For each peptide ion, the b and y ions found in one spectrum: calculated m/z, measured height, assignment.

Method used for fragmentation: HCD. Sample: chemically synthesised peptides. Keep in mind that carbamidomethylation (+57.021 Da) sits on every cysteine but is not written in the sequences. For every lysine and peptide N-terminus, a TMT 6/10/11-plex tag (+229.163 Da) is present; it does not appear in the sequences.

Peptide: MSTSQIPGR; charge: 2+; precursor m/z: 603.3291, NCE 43
175.119	83	y1
232.140	7	y2
329.193	100	y3
361.211	38	b1
442.277	15	y4
448.243	20	b2
549.290	26	b3
570.336	6	y5
636.322	39	b4
657.368	9	y6
758.416	8	y7
764.381	78	b5
845.448	24	y8
877.465	14	b6

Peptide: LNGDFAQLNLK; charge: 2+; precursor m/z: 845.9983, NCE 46
343.254	44	b1
376.276	43	y1
457.297	20	b2
458.295	4	y6 2+
489.360	19	y2
514.319	8	b3
603.403	16	y3
629.346	100	b4
716.487	7	y4
776.414	29	b5
844.545	3	y5
847.451	24	b6
915.582	2	y6
975.510	17	b7
1088.594	2	b8
1202.637	3	b9

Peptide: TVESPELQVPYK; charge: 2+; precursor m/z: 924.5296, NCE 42
331.218	57	b1
376.276	50	y1
430.286	34	b2
539.339	16	y2
559.329	61	b3
636.392	100	y3
646.361	48	b4
735.460	12	y4
743.414	1	b5
863.519	3	y5
872.456	43	b6
976.603	2	y6
985.540	19	b7
1113.599	18	b8
1212.667	4	b9

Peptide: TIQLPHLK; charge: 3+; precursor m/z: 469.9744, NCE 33
313.713	59	y3 2+
331.218	8	b1
362.239	87	y4 2+
376.276	76	y1
418.781	4	y5 2+
444.302	34	b2
460.282	39	b6 2+
482.811	1	y6 2+
489.360	100	y2
516.824	4	b7 2+
539.353	1	y7 2+
572.361	77	b3
626.419	33	y3
685.445	52	b4
723.471	27	y4
782.497	1	b5
836.556	1	y5
919.556	1	b6

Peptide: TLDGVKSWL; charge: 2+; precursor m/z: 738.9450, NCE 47
331.218	77	b1
444.302	19	b2
536.842	5	b6 2+
559.329	100	b3
580.358	3	b7 2+
616.350	68	b4
715.419	28	b5
762.471	13	y4
861.540	3	y5
918.561	17	y6
1033.588	5	y7

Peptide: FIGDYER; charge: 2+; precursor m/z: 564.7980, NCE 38
175.119	88	y1
304.162	5	y2
377.239	38	b1
467.225	88	y3
490.323	16	b2
547.344	11	b3
582.252	2	y4
639.273	11	y5
662.371	100	b4
752.357	13	y6
825.434	15	b5
954.477	13	b6

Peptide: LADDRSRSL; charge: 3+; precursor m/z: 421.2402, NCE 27
309.688	10	y5 2+
343.254	2	b1
367.201	100	y6 2+
414.291	2	b2
462.267	2	y4
529.318	38	b3
644.345	2	b4

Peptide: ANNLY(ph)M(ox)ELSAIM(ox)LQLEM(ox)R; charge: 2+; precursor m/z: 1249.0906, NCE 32
175.119	57	y1
301.207	93	b1
322.154	62	y2
415.250	90	b2
451.197	26	y3
529.293	100	b3
564.281	25	y4
642.377	92	b4
692.340	24	y5
805.424	32	y6
885.407	51	b5
952.459	22	y7
1032.442	6	b6
1065.543	9	y8
1161.485	23	b7
1223.612	15	y10
1274.569	28	b8
1336.696	9	y11
1432.638	14	b10
1465.739	8	y12
1545.722	16	b11

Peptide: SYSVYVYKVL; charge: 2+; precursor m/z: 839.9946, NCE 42
231.170	12	y2
317.202	70	b1
480.266	42	b2
567.298	99	b3
588.428	27	y3
666.366	85	b4
724.913	25	b8 2+
751.492	34	y4
774.447	3	b9 2+
829.429	100	b5
850.560	14	y5
928.498	50	b6
1013.623	13	y6
1091.561	14	b7
1112.692	3	y7
1199.724	5	y8
1362.787	3	y9

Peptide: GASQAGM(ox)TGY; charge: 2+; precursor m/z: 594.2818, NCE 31
182.081	21	y1
239.103	14	y2
340.150	12	y3
358.229	5	b2
445.261	8	b3
573.319	43	b4
644.357	51	b5
701.378	100	b6
848.413	33	b7
949.461	8	b8
1006.482	7	b9

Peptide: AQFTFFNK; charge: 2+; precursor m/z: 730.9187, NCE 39
301.207	97	b1
376.276	56	y1
429.266	100	b2
490.319	53	y2
576.334	43	b3
637.387	46	y3
677.382	46	b4
784.456	30	y4
824.450	30	b5
885.503	30	y5
971.519	17	b6
1032.572	22	y6
1085.562	13	b7
1160.630	15	y7